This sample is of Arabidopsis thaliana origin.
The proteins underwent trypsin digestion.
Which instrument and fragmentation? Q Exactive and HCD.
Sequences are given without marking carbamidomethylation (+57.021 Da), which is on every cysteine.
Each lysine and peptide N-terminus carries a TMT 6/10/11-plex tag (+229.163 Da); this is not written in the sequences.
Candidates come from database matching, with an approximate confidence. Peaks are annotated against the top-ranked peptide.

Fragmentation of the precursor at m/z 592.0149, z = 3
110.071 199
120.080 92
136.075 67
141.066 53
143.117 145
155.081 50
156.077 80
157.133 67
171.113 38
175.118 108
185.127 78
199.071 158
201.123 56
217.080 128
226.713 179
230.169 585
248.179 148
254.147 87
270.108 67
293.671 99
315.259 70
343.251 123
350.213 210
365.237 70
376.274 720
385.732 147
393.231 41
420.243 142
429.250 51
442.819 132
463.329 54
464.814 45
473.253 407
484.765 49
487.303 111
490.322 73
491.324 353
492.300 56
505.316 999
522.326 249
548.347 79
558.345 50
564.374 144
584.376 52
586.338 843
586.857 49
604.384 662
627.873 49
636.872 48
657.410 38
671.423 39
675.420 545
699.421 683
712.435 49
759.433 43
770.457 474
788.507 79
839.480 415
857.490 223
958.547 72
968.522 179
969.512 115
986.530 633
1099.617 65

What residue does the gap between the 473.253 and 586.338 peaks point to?
The separation is 113.085, consistent with leucine or isoleucine (L/I) at residue mass 113.084.

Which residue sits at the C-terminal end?
K (lysine).

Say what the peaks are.
int. AV-CO = 143.12 | int. LA-CO = 157.13 | int. AV = 171.11 | int. LA = 185.13 | int. SE-H2O = 199.07 | int. SE = 217.08 | intact tag = 230.17 | y1 = 376.27 | b2 = 473.25 | y2-H2O = 487.30 | y2 = 505.32 | a3 = 558.35 | b3 = 586.34 | y3 = 604.38 | y4-H2O = 657.41 | a4 = 671.42 | y4 = 675.42 | b4 = 699.42 | b5 = 770.46 | y5 = 788.51 | b6-H2O = 839.48 | b6 = 857.49 | a7 = 958.55 | b7-H2O = 968.52 | b7-NH3 = 969.51 | b7 = 986.53 | b8 = 1099.62

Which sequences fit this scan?
NEILASELAVEK
Confidence: 99%
Other contenders: none in contention

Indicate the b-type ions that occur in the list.
b2, b3, b4, b5, b6, b7 and b8.

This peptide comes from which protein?
MFP1 (AXX17_At3g16790, A0A178VGM4), residues 500 to 511.

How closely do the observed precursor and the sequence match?
The m/z calculates to 592.0169, so the error is -3.4 ppm.